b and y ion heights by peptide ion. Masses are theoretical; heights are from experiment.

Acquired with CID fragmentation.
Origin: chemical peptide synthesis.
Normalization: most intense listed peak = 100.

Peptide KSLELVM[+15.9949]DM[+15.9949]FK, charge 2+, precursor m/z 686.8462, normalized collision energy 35
<peaks>
1. Mz 216.134 Int 3 = b(2)
2. Mz 294.181 Int 9 = y(2)
3. Mz 329.218 Int 5 = b(3)
4. Mz 401.677 Int 1 = y(6)^2+
5. Mz 409.228 Int 2 = b(7)^2+
6. Mz 441.217 Int 40 = y(3)
7. Mz 458.261 Int 13 = b(4)
8. Mz 466.742 Int 2 = b(8)^2+
9. Mz 522.741 Int 3 = y(8)^2+
10. Mz 540.259 Int 5 = b(9)^2+
11. Mz 556.244 Int 17 = y(4)
12. Mz 571.345 Int 20 = b(5)
13. Mz 579.283 Int 8 = y(9)^2+
14. Mz 613.793 Int 15 = b(10)^2+
15. Mz 622.799 Int 100 = y(10)^2+
16. Mz 670.413 Int 31 = b(6)
17. Mz 703.279 Int 34 = y(5)
18. Mz 802.347 Int 52 = y(6)
19. Mz 817.449 Int 8 = b(7)
20. Mz 915.431 Int 56 = y(7)
21. Mz 932.476 Int 46 = b(8)
22. Mz 1044.474 Int 35 = y(8)
23. Mz 1079.511 Int 7 = b(9)
24. Mz 1157.558 Int 29 = y(9)
25. Mz 1226.580 Int 21 = b(10)
26. Mz 1244.590 Int 85 = y(10)
</peaks>

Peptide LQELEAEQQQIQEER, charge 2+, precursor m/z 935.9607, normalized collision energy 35
<peaks>
1. Mz 304.162 Int 16 = y(2)
2. Mz 371.193 Int 15 = b(3)
3. Mz 433.204 Int 37 = y(3)
4. Mz 465.736 Int 1 = y(7)^2+
5. Mz 484.277 Int 9 = b(4)
6. Mz 561.263 Int 100 = y(4)
7. Mz 613.319 Int 16 = b(5)
8. Mz 629.805 Int 1 = y(10)^2+
9. Mz 674.347 Int 63 = y(5)
10. Mz 684.356 Int 18 = b(6)
11. Mz 694.326 Int 1 = y(11)^2+
12. Mz 750.868 Int 4 = y(12)^2+
13. Mz 802.405 Int 69 = y(6)
14. Mz 813.399 Int 30 = b(7)
15. Mz 815.389 Int 21 = y(13)^2+
16. Mz 879.419 Int 3 = y(14)^2+
17. Mz 941.457 Int 10 = b(8)
18. Mz 1058.522 Int 80 = y(8)
19. Mz 1069.516 Int 40 = b(9)
20. Mz 1187.565 Int 73 = y(9)
21. Mz 1197.575 Int 41 = b(10)
22. Mz 1258.602 Int 97 = y(10)
23. Mz 1310.659 Int 78 = b(11)
24. Mz 1387.645 Int 45 = y(11)
25. Mz 1438.717 Int 37 = b(12)
26. Mz 1500.729 Int 19 = y(12)
27. Mz 1567.760 Int 17 = b(13)
28. Mz 1629.771 Int 15 = y(13)
29. Mz 1696.802 Int 18 = b(14)
</peaks>

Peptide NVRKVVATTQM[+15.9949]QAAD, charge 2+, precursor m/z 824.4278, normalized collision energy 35
<peaks>
1. Mz 370.220 Int 7 = b(3)
2. Mz 404.178 Int 7 = y(4)
3. Mz 498.315 Int 15 = b(4)
4. Mz 549.325 Int 7 = b(10)^2+
5. Mz 551.213 Int 7 = y(5)
6. Mz 597.383 Int 44 = b(5)
7. Mz 679.272 Int 19 = y(6)
8. Mz 686.872 Int 19 = b(12)^2+
9. Mz 696.452 Int 93 = b(6)
10. Mz 717.872 Int 22 = y(13)^2+
11. Mz 722.390 Int 44 = b(13)^2+
12. Mz 757.909 Int 100 = b(14)^2+
13. Mz 767.489 Int 85 = b(7)
14. Mz 780.319 Int 37 = y(7)
15. Mz 868.536 Int 37 = b(8)
16. Mz 881.367 Int 15 = y(8)
17. Mz 952.404 Int 26 = y(9)
18. Mz 969.584 Int 19 = b(9)
19. Mz 1051.472 Int 15 = y(10)
20. Mz 1097.643 Int 41 = b(10)
21. Mz 1150.541 Int 4 = y(11)
22. Mz 1244.678 Int 19 = b(11)
23. Mz 1278.636 Int 11 = y(12)
</peaks>

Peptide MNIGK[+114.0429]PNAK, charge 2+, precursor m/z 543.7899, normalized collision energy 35
<peaks>
1. Mz 218.150 Int 3 = y(2)
2. Mz 246.091 Int 55 = b(2)
3. Mz 332.193 Int 1 = y(3)
4. Mz 336.195 Int 1 = y(5)^2+
5. Mz 359.175 Int 21 = b(3)
6. Mz 364.706 Int 1 = y(6)^2+
7. Mz 416.196 Int 4 = b(4)
8. Mz 421.248 Int 28 = y(7)^2+
9. Mz 429.246 Int 96 = y(4)
10. Mz 470.737 Int 1 = b(8)^2+
11. Mz 478.270 Int 23 = y(8)^2+
12. Mz 658.334 Int 58 = b(5)
13. Mz 671.383 Int 12 = y(5)
14. Mz 728.405 Int 100 = y(6)
15. Mz 755.387 Int 1 = b(6)
16. Mz 841.489 Int 43 = y(7)
17. Mz 869.430 Int 2 = b(7)
18. Mz 940.467 Int 5 = b(8)
19. Mz 955.532 Int 5 = y(8)
</peaks>